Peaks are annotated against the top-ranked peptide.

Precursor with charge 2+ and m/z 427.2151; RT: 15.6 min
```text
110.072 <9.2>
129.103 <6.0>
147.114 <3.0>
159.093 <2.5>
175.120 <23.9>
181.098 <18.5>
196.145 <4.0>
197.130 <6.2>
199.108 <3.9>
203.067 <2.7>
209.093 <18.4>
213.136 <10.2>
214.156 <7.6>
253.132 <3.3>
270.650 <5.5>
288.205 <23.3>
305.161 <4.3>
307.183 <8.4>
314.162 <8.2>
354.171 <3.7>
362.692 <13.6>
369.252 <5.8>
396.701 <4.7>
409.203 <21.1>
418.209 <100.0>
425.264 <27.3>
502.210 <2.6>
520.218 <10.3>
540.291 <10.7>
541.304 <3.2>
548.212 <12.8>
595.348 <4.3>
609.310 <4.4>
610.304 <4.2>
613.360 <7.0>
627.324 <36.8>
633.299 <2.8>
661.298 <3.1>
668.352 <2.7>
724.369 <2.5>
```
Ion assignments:
m/z 418.209: precursor-18(2+)
m/z 627.324: y5
m/z 425.264: y3
m/z 175.120: y1
m/z 288.205: y2
m/z 209.093: b2-18
m/z 362.692: y6(2+)
m/z 548.212: b5-18
m/z 540.291: y4
m/z 110.072: imm(H)
m/z 314.162: y5(2+)
m/z 270.650: y4(2+)
m/z 609.310: y5-18
m/z 305.161: y5-18(2+)
m/z 199.108: a2
m/z 661.298: b6-18
m/z 203.067: internal SD
Peptide call: EPSDHLR (prob. 99%)
Mods: none | Molecular formula: C35H56N12O13 | Monoisotopic mass: 852.4090 Da | Mass error: +7.8 ppm | Matched intensity: 68% | Bond coverage: 6 of 6 | Source protein: Ribosome hibernation promoting factor (raiA, A0A4P6HMN9) | Position in protein: 11-17

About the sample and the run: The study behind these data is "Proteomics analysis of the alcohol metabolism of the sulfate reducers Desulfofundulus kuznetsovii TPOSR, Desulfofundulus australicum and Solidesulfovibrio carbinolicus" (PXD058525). Sample conditions: material: cells; genotype: wild type; treatment: electron donor: methanol; dose: 20 mM; medium: sulfate basal medium with cobalt and vitamin B12; time: mid-exponential phase. Enzyme: trypsin. Run on Orbitrap Exploris 480, fragmented with HCD.